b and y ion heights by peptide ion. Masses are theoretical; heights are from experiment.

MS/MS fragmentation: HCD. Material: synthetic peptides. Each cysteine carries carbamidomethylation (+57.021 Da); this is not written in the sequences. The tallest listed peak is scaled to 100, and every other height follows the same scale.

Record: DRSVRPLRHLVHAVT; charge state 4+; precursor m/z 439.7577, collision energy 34
489.620	100 "b12+++"
513.299	33 "b13+++"
110.071	24 "immonium H"
443.934	23 "b11+++"
120.066	10 "y1"
410.911	6 "b10+++"
307.672	5 "b5++"
665.397	5 "b11++"
219.134	3 "y2"
373.216	2 "b9+++"
490.791	2 "b8++"
546.322	2 "b14+++"
615.863	2 "b10++"
733.926	2 "b12++"

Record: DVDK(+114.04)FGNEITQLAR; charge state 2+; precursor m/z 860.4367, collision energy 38
1001.537	100 "y9"
1148.606	79 "y10"
588.346	31 "y5"
701.430	26 "y6"
175.119	22 "y1"
830.473	18 "y7"
944.516	16 "y8"
246.156	14 "y2"
359.240	13 "y3"
215.103	11 "b2"
487.299	10 "y4"
330.130	4 "b3"
572.267	4 "b4"
1390.744	3 "y11"
1505.771	3 "y12"
719.336	1 "b5"

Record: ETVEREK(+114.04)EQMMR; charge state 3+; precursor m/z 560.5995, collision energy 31
725.350	100 "y10++"
675.816	78 "y9++"
611.295	40 "y8++"
694.301	34 "y5"
565.258	33 "y4"
775.874	24 "y11++"
437.200	23 "y3"
175.119	18 "y1"
306.159	13 "y2"
231.098	11 "b2"
936.439	6 "y6"

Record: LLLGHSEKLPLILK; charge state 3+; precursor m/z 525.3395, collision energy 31
674.422	100 "y12++"
730.964	40 "y13++"
617.880	25 "y11++"
227.175	22 "b2"
583.418	17 "y5"
589.369	17 "y10++"
260.197	13 "y2"
544.827	11 "b10++"
1040.671	11 "y9"
147.113	10 "y1"
601.369	9 "b11++"
1088.646	7 "b10"
292.213	5 "y5++"
824.597	5 "y7"
878.509	5 "b8"
696.502	4 "y6"
953.639	4 "y8"
1201.730	4 "b11"
373.281	3 "y3"
991.594	2 "b9"
657.911	1 "b12++"